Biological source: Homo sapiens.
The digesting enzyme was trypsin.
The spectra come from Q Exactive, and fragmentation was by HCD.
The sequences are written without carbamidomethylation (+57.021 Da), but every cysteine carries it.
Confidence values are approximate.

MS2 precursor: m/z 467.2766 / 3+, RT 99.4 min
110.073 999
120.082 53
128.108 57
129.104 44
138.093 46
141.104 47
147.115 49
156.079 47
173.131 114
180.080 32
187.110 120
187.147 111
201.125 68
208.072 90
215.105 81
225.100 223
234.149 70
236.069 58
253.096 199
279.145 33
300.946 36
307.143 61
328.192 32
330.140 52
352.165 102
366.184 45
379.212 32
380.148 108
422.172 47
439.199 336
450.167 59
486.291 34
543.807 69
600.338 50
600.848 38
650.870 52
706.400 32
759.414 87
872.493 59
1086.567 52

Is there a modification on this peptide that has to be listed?
Modifications to report: none.

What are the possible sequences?
VTLDVLHQIFSK, 99%

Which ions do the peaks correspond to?
- 147.115: y1 +K
- 234.149: y2 +S
- 759.414: y6
- 872.493: y7 +L
- 486.291: y8^2+ +V
- 543.807: y9^2+ +D
- 600.338: y10^2+ +L
- 650.870: y11^2+ +T
- 201.125: b2 +VT
- 129.104: y1-H2O
- 173.131: a2
- 187.110: int(DV-CO)
- 215.105: int(DV)
- 328.192: int(LDV)
- 379.212: int(LHQ)
- 110.073: imm H
- 120.082: imm F